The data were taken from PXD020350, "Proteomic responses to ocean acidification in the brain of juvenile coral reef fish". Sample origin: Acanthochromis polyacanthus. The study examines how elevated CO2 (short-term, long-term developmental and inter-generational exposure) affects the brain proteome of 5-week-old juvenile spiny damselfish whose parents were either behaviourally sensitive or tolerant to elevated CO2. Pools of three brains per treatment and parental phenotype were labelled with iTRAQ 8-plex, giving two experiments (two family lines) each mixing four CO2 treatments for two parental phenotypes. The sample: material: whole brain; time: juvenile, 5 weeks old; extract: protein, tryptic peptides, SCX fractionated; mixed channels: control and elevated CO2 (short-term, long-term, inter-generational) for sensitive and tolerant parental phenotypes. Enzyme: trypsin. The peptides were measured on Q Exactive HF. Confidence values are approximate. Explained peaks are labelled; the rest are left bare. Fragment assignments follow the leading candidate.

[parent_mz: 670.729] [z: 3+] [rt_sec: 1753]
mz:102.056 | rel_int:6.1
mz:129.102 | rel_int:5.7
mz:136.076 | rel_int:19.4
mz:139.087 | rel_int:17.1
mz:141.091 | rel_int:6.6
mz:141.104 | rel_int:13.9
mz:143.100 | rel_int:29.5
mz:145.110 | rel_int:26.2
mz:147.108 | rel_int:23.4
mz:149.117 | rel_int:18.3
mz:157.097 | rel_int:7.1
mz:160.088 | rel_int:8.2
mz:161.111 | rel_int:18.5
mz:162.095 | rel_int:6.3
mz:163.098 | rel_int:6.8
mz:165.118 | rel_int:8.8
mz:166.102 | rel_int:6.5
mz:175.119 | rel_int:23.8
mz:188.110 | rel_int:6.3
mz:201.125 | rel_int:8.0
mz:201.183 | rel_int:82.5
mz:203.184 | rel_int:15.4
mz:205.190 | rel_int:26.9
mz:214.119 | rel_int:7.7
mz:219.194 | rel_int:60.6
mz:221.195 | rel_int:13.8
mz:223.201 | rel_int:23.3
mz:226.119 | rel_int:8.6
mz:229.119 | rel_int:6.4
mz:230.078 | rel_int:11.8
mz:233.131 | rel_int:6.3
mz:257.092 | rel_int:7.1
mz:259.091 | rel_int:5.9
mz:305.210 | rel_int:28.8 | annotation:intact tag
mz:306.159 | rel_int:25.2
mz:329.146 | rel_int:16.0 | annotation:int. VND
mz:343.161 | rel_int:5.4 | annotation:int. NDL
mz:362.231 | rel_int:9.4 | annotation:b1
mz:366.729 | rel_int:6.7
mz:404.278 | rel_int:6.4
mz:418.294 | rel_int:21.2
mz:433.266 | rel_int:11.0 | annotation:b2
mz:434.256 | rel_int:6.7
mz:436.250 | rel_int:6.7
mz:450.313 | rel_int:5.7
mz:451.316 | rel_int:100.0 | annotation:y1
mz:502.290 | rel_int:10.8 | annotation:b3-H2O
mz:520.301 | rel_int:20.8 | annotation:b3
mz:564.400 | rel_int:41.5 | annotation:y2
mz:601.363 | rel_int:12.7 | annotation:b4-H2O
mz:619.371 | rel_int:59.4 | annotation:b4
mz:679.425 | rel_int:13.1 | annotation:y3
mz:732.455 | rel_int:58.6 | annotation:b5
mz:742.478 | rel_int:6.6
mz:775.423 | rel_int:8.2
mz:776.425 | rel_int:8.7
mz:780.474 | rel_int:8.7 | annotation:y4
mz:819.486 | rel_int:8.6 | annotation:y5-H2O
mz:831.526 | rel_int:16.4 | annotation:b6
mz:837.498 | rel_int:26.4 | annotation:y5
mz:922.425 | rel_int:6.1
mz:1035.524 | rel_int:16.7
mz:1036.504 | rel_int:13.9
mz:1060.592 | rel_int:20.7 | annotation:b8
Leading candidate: [iTRAQ8plex]-GASVIVNDLGTDIK[iTRAQ8plex]
Confidence in the match: secure, 99%
Mods: an iTRAQ 8-plex tag on the N-terminus and an iTRAQ 8-plex tag on K14
Chemical formula: C74[13C]14H152N22[15N]2O28
Theoretical neutral mass: 2009.1618 Da
Share of listed intensity explained: 41%
Precursor neutral mass: 2009.165 Da
Residues the ladder does not order: N7-D8